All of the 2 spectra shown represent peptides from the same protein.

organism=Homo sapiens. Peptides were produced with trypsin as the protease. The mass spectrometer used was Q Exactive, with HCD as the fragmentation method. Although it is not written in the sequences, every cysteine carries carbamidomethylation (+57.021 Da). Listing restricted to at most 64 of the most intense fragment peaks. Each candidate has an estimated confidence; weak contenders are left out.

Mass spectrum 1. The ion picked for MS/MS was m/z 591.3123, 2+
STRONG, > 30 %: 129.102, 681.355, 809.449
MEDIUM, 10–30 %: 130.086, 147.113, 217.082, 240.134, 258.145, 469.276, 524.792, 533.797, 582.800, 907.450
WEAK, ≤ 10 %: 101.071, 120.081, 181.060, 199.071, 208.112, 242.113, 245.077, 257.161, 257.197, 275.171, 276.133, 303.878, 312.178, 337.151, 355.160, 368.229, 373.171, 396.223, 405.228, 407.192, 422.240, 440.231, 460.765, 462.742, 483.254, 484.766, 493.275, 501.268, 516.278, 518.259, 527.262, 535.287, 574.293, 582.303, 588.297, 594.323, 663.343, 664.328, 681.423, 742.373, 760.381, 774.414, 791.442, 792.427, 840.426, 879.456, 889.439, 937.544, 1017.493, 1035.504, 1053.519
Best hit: DEKKSTAFQK
Probability correct: 0.99
Ions assigned: {"Q immonium": 101.071, "F immonium": 120.081, "y1-H2O": 129.102, "y1-NH3": 130.086, "y1": 147.113, "a2": 217.082, "b2": 245.077, "y2-H2O": 257.161, "int(KK)": 257.197, "y2-NH3": 258.145, "y2": 275.171, "int(FQ)": 276.133, "b3-H2O": 355.160, "b3": 373.171, "y7-H2O^2": 396.223, "y7^2": 405.228, "int(STAF)": 407.192, "y3": 422.240, "y8-NH3^2": 460.765, "y8^2": 469.276, "b4-H2O": 483.254, "y4": 493.275, "b4": 501.268, "b9^2": 518.259, "y9-H2O^2": 524.792, "y9^2": 533.797, "precursor-H2O^2": 582.303, "precursor-NH3^2": 582.800, "b5": 588.297, "y5": 594.323, "y6-H2O": 663.343, "y6-NH3": 664.328, "y6": 681.355, "b7-H2O": 742.373, "b7": 760.381, "y7-H2O": 791.442, "y7-NH3": 792.427, "y7": 809.449, "a8": 879.456, "b8-H2O": 889.439, "b8": 907.450, "y8": 937.544, "b9-H2O": 1017.493, "b9": 1035.504}

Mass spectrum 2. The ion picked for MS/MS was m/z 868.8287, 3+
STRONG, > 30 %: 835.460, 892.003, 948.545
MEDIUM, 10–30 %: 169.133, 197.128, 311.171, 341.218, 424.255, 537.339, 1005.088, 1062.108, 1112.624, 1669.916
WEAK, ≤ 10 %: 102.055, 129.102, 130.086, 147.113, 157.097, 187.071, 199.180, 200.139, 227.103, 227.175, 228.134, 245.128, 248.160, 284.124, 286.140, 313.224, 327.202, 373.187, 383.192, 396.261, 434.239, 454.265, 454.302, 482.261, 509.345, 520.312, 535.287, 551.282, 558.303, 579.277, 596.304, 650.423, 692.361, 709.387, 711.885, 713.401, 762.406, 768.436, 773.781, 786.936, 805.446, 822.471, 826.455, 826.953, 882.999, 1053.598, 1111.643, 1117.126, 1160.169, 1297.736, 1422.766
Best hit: VGEPVNLLIPFQGKPRPQVTWTK
Probability correct: 0.99
Ions assigned: {"E immonium": 102.055, "a2": 129.102, "y1-NH3": 130.086, "y1": 147.113, "b2": 157.097, "int(PV-CO)": 169.133, "int(GE)": 187.071, "int(PV)": 197.128, "int(LL-CO)": 199.180, "int(NL-CO)": 200.139, "int(EP)": 227.103, "int(LL)": 227.175, "int(NL)": 228.134, "int(PF)": 245.128, "y2": 248.160, "int(GEP)": 284.124, "b3": 286.140, "int(PVN)": 311.171, "int(VNL)": 327.202, "int(NLL)": 341.218, "int(PFQ)": 373.187, "b4": 383.192, "int(PVNL)": 424.255, "y3": 434.239, "a5": 454.265, "int(NLLI)": 454.302, "b5": 482.261, "y4": 535.287, "int(PVNLL)": 537.339, "int(PFQGK)": 558.303, "b6-NH3": 579.277, "b6": 596.304, "int(PVNLLI)": 650.423, "b7-NH3": 692.361, "b7": 709.387, "y12^2": 713.401, "y6": 762.406, "y20^3": 773.781, "y13^2": 786.936, "b8-NH3": 805.446, "b8": 822.471, "y14-H2O^2": 826.455, "y14-NH3^2": 826.953, "y14^2": 835.460, "y15-H2O^2": 882.999, "y15^2": 892.003, "y16^2": 948.545, "y17^2": 1005.088, "y18-NH3^2": 1053.598, "y18^2": 1062.108, "y19^2": 1111.643, "y9": 1112.624, "y20^2": 1160.169, "y11": 1297.736, "y14": 1669.916}

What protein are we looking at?
Myosin-binding protein C, cardiac-type (MYBPC3, Q14896).

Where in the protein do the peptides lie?
DEKKSTAFQK (358-367), VGEPVNLLIPFQGKPRPQVTWTK (987-1009).

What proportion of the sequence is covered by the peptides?
3% (33 of 1274 residues).